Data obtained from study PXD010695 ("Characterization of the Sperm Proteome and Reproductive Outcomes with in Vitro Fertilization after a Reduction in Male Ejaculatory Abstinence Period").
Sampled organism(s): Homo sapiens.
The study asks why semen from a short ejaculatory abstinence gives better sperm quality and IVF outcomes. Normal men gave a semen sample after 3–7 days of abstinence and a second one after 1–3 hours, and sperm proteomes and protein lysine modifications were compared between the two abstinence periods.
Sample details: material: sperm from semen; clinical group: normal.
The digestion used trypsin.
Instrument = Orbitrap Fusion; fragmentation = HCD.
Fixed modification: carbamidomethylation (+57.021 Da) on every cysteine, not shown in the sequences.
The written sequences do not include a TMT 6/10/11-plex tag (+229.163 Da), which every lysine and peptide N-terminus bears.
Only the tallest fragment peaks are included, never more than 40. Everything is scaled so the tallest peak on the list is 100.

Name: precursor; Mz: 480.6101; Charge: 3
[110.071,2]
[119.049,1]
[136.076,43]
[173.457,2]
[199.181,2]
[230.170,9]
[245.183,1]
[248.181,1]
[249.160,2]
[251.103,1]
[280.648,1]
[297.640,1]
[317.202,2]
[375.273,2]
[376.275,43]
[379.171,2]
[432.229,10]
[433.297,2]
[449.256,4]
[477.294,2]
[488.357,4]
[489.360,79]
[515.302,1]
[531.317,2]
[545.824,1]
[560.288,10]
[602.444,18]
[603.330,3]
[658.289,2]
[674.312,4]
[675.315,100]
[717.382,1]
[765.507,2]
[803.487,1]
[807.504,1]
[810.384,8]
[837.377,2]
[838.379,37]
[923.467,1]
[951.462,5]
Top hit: SDQDYILK (confidence 99%)
PTMs: only the fixed ones
Formula: C59[13C]8H108N12[15N]2O20
Calculated mass: 1438.8073 Da
Share of listed intensity explained: 89%
Cleavages seen: 7 of 7
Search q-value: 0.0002
From protein: Proliferation-associated protein 2G4 (PA2G4, Q9UQ80)
Precursor neutral mass: 1438.808 Da
Peaks accounted for:
m/z 376.275: y(1)
m/z 489.360: y(2)
m/z 245.183: y(2)^2+
m/z 602.444: y(3)
m/z 765.507: y(4)
m/z 317.202: b(1)
m/z 432.229: b(2)
m/z 560.288: b(3)
m/z 675.315: b(4)
m/z 838.379: b(5)
m/z 951.462: b(6)
m/z 658.289: b(4)-17
m/z 810.384: a(5)
m/z 923.467: a(6)
m/z 136.076: Y immonium
m/z 230.170: tag ion